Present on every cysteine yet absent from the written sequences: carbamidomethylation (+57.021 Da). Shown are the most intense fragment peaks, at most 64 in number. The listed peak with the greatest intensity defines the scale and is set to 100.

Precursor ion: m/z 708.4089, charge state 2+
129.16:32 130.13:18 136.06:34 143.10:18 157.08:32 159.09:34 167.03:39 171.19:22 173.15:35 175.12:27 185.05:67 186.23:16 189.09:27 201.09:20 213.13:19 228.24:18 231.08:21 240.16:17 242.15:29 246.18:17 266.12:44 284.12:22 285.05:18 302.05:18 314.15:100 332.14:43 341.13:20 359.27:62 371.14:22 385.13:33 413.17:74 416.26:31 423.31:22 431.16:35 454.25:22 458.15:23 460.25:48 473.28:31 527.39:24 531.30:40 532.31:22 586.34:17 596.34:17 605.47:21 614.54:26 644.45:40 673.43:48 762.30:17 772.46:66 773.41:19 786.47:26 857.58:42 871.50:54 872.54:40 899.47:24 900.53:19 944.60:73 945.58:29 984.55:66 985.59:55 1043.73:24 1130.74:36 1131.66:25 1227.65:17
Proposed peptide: STPSVSALSIGGLVK
Probability correct: 99%
Also possible: none found
Share of listed intensity explained: 31%; Backbone bonds with an ion: 12 of 14; Order taken from the database: S1-T2, V14-K15
Explained peaks: 246.18 -> y2 | 359.27 -> y3 | 416.26 -> y4 | 473.28 -> y5 | 586.34 -> y6 | 673.43 -> y7 | 786.47 -> y8 | 857.58 -> y9 | 944.60 -> y10 | 1043.73 -> y11 | 1130.74 -> y12 | 1227.65 -> y13 | 614.54 -> y13++ | 189.09 -> b2 | 129.16 -> y1-H2O | 228.24 -> y2-H2O | 454.25 -> b5-H2O | 531.30 -> a6 | 945.58 -> y10 isotope | 1131.66 -> y12 isotope

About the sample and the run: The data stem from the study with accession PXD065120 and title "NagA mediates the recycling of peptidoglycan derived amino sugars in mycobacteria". organism=Mycolicibacterium smegmatis. Sample conditions: material: whole cells; medium: Middlebrook 7H9; time: mid-exponential phase (OD600 0.8); genotype: nagA deletion mutant. Digested with trypsin. Mass spectrometer: Orbitrap Fusion. Fragment masses are of low resolution, good to about 0.5 m/z.